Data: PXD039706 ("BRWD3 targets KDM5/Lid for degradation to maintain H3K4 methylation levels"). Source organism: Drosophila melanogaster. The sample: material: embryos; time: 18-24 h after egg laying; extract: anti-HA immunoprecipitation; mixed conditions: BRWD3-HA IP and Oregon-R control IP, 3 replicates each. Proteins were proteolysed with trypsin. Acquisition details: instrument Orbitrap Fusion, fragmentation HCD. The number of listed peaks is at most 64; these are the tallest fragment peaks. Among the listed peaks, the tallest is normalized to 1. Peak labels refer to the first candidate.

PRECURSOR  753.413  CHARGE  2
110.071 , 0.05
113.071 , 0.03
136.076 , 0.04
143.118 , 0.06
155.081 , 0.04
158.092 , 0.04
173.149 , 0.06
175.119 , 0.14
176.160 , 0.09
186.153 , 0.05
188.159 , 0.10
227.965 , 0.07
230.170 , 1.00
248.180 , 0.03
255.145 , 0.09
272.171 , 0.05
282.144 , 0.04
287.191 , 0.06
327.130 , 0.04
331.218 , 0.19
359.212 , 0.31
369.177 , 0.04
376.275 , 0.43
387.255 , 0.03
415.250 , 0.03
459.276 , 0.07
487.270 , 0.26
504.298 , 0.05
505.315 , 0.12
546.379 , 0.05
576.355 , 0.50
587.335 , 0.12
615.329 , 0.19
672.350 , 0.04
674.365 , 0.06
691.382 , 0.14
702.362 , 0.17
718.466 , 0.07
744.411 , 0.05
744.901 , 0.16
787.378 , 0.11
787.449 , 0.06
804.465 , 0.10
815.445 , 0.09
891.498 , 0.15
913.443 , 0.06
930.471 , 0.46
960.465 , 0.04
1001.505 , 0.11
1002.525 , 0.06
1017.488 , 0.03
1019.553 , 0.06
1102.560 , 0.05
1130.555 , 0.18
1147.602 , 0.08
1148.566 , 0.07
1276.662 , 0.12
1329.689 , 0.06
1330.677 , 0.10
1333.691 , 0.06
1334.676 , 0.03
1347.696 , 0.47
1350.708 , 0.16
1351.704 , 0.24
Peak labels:
230.170 tag ion
576.355 y3+
930.471 b6+
376.275 y1+
359.212 b1+
487.270 b2+
331.218 a1+
615.329 b3+
1130.555 b8+
702.362 b4+
744.901 p-NH3++
891.498 y6+
691.382 y4+
587.335 a3+
505.315 y2+
1001.505 b7+
804.465 y5+
815.445 b5+
459.276 a2+
1019.553 y7+
787.449 a5+
913.443 b6-NH3+
1002.525 y7-NH3+
674.365 a4+
744.411 p-H2O++
1102.560 a8+
Peptide matches:
  [+229.1629]-EQQSLDAEK[+229.1629] - 99%
Precursor neutral mass: 1504.811 Da